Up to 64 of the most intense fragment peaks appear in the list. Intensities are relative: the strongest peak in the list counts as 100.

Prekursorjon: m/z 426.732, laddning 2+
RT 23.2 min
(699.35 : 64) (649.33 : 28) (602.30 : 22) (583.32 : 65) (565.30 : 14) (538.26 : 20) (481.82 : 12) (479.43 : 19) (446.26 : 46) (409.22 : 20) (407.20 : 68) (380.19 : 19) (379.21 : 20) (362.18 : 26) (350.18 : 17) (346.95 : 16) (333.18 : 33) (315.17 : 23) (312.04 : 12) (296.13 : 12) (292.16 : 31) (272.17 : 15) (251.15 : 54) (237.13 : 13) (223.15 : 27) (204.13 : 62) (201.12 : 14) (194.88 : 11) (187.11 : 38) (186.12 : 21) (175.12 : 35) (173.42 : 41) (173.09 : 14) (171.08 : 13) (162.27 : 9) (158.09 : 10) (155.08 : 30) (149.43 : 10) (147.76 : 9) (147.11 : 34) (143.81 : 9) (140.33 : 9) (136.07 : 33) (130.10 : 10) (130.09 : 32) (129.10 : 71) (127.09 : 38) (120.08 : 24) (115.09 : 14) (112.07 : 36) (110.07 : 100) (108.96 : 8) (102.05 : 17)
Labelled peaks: y1 = 147.11, y2 = 204.13, y3 = 333.18, y4 = 446.26, y5 = 583.32, y5^2+ = 292.16, b2 = 171.08, b4 = 407.20, b6 = 649.33, y1-H2O = 129.10, y1-NH3 = 130.09, y2-H2O = 186.12, y2-NH3 = 187.11, y3-H2O = 315.17, int HL-CO = 223.15, int VH = 237.13, int HL = 251.15, int HLE-H2O = 362.18, int HLE = 380.19, E immonium = 102.05, H immonium = 110.07
Peptide call: (+27.99)-AAVHLEGK
Conf.: 85%
Modified residues: formylation on the N-terminus
Matched intensity: 57%
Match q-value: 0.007
Protein: Vinculin (Vcl, Q64727)
Measured neutral mass: 851.449 Da
Residues the ladder does not order: A1-A2

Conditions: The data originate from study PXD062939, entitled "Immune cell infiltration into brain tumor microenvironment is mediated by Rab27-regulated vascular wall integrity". Sample origin: Mus musculus. Conditions of this sample: genotype: Rab27a/b double heterozygous; time: 3 months of age. Cleavage enzyme: trypsin. Note that the instrument was Orbitrap Fusion.